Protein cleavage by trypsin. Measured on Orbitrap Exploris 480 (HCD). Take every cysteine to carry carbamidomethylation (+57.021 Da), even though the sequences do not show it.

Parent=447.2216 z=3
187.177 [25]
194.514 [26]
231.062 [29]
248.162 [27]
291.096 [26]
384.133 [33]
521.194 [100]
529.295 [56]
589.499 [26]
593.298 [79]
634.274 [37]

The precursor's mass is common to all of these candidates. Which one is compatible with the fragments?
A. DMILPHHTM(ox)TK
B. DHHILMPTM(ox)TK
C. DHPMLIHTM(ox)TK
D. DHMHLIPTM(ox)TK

The answer is D.

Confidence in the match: 0.98
Ion assignments: 521.194 -> b4, 593.298 -> y5, 634.274 -> b5, 384.133 -> b3, 248.162 -> y2